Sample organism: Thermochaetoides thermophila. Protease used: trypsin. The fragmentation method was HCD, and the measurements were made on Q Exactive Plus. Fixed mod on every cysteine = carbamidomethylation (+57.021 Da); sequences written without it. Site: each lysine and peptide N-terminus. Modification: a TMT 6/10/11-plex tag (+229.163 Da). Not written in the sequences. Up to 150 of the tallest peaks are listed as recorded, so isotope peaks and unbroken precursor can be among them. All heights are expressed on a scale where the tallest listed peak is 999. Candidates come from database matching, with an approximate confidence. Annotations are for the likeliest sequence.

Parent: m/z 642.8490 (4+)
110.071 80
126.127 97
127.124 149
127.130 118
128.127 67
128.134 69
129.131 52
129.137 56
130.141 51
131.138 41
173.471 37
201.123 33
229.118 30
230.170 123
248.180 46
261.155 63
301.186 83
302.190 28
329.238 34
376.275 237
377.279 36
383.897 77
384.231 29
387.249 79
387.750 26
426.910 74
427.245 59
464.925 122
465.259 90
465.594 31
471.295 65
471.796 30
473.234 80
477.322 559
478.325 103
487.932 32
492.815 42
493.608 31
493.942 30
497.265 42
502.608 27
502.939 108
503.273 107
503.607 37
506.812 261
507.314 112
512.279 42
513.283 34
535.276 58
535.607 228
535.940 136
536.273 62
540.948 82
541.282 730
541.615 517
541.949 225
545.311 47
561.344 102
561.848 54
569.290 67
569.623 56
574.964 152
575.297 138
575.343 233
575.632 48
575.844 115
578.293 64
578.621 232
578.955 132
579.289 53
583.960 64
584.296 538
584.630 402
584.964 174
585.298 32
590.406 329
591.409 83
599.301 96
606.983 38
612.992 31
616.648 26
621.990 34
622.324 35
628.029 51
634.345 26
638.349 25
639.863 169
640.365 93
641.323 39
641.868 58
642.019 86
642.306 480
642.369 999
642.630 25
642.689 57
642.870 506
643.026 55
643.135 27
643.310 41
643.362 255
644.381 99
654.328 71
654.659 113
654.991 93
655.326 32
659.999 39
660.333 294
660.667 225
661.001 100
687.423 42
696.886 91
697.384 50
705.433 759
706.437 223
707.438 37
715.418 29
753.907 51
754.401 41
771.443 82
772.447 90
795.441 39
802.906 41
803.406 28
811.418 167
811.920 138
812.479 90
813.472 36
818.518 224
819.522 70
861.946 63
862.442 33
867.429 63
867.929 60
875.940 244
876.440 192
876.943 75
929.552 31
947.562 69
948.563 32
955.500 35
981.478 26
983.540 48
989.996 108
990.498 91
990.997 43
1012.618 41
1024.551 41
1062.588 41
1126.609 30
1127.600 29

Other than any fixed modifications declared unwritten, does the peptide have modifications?
No.

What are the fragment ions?
376.28	y1
477.32	y2
590.41	y3
705.43	y4
818.52	y5
947.56	y6
1062.59	y7
599.30	y14^3
387.25	b3^2
471.30	b5^2
1012.62	b6
506.81	b6^2
575.34	b7^2
383.90	b7^3
639.86	b8^2
426.91	b8^3
696.89	b9^2
464.93	b9^3
753.91	b10^2
502.94	b10^3
811.42	b11^2
541.28	b11^3
875.94	b12^2
584.30	b12^3
621.99	b13^3
990.00	b14^2
660.33	b14^3
687.42	y4-18
929.55	y6-18
802.91	b11-17^2
867.43	b12-17^2
981.48	b14-17^2
638.35	precursor-18^4
201.12	int. ID-28
229.12	int. ID
110.07	imm H
230.17	intact tag
126.13	reporter
127.12	reporter
127.13	reporter
128.13	reporter
128.13	reporter
129.13	reporter
129.14	reporter
130.14	reporter
131.14	reporter
377.28	y1 iso1
384.23	b7^3 iso1
387.75	b3^2 iso1
427.25	b8^3 iso1
465.26	b9^3 iso1
465.59	b9^3 iso2
471.80	b5^2 iso1
478.33	y2 iso1
503.27	b10^3 iso1
503.61	b10^3 iso2
507.31	b6^2 iso1
541.62	b11^3 iso1
541.95	b11^3 iso2
575.84	b7^2 iso1
584.63	b12^3 iso1
584.96	b12^3 iso2
585.30	b12^3 iso3
591.41	y3 iso1
622.32	b13^3 iso1
640.37	b8^2 iso1
660.67	b14^3 iso1
661.00	b14^3 iso2
697.38	b9^2 iso1
706.44	y4 iso1
707.44	y4 iso2
803.41	b11-17^2 iso1
811.92	b11^2 iso1
819.52	y5 iso1
867.93	b12-17^2 iso1
876.44	b12^2 iso1
876.94	b12^2 iso2
948.56	y6 iso1
990.50	b14^2 iso1
991.00	b14^2 iso2

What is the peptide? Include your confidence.
  GKEPAAHENNDEIDLTK, probability 0.99

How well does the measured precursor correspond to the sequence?
Calculated m/z: 642.8523; error: -5.1 ppm.

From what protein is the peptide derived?
Pseudouridine synthase-like protein (CTHT_0070710, G0SFG3, Chaetomium thermophilum), residues 932 to 948.

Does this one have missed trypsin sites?
Missed cleavages: 1; C-terminal to K2.

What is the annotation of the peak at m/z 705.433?
For m/z 705.433, the assignment is y4: the last 4 residues (DLTK), charge 1+.